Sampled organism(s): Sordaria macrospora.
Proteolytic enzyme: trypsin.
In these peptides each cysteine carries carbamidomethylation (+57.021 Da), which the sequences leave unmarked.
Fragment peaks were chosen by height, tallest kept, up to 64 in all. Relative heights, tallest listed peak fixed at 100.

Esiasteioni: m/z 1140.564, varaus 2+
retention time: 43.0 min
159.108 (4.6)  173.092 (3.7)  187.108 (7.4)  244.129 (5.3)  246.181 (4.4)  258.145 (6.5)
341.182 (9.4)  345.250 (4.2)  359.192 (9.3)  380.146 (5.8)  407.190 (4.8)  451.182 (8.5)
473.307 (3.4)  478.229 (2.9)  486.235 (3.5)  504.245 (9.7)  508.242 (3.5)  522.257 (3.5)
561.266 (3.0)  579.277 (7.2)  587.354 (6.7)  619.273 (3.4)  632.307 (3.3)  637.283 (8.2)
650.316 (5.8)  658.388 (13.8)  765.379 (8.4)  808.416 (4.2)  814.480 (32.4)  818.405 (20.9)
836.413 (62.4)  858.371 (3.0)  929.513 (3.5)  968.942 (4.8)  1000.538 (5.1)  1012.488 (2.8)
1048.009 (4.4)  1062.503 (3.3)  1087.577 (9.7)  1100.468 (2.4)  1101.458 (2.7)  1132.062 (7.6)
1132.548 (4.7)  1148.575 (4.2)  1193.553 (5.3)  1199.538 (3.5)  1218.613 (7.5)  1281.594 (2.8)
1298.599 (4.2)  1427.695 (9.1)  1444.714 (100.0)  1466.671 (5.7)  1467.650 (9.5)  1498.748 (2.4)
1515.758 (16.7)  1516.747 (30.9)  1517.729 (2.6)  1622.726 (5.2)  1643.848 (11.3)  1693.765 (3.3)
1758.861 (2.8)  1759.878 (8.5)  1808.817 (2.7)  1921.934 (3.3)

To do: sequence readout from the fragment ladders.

Charge 2+ and m/z 1140.564 put the neutral mass of the precursor at 2279.113 Da.

From a start of water plus a proton (19.018), the y ions read from the C-terminal end:
y2 246.181: +227.163 = a gap consistent with K + V
y3 345.250: +99.069 = V
y4 473.307: +128.057 = Q
y5 587.354: +114.047 = N
y6 658.388: +71.034 = A
y ion 814.480: +156.092 = a gap consistent with R, or G + V
y ion 929.513: +115.033 = D
y ion 1000.538: +71.025 = A
y ion 1087.577: +87.039 = S
y ion 1218.613: +131.036 = M
y ion 1444.714: +226.101 = a gap consistent with E + P
y ion 1515.758: +71.044 = A
y ion 1643.848: +128.090 = K
y ion 1758.861: +115.013 = D
y ion 1921.934: +163.073 = Y
Taking the last y ion from MH+ leaves 358.19 = an open gap

b series, N-terminal residue first, counted from a proton (1.007):
b2 187.108: +186.101 = a gap consistent with S + V
b3 258.145: +71.037 = A
b4 359.192: +101.047 = T
b5 522.257: +163.065 = Y
b6 637.283: +115.026 = D
b7 765.379: +128.096 = K
b8 836.413: +71.034 = A
b10 1062.503: +226.090 = a gap consistent with E + P
b11 1193.553: +131.050 = M
b ion 1622.726: +429.173 = an open gap
b ion 1693.765: +71.039 = A

So far the sequence reads [186.101 Da]ATYDKA[226.090 Da]MSAD[156.092 Da]ANQV[227.163 Da], with masses in place of the unread parts.

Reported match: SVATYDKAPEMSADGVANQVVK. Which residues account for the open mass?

- SV: calculated 186.100, observed 186.101
- PE: calculated 226.095, observed 226.090
- GV: calculated 156.090, observed 156.092
- VK: calculated 227.163, observed 227.163
Its calculated mass is 2279.110 Da, and the precursor gives 2279.113.

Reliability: 99%
Assigned peaks:
  173.092 internal-AT
  187.108 b2
  244.129 internal-DK
  246.181 y2
  258.145 b3
  341.182 b4-18
  345.250 y3
  359.192 b4
  380.146 internal-TYD
  407.190 internal-YDK
  451.182 internal-ATYD
  473.307 y4
  478.229 internal-YDKA
  504.245 b5-18
  508.242 internal-TYDK
  522.257 b5
  587.354 y5
  619.273 b6-18
  637.283 b6
  658.388 y6
  765.379 b7
  808.416 a8
  814.480 y8
  818.405 b8-18
  836.413 b8
  929.513 y9
  1000.538 y10
  1062.503 b10
  1087.577 y11
  1132.062 p-17^2
  1193.553 b11
  1218.613 y12
  1427.695 y14-17
  1444.714 y14
  1515.758 y15
  1622.726 b16
  1643.848 y16
  1693.765 b17
  1758.861 y17
  1921.934 y18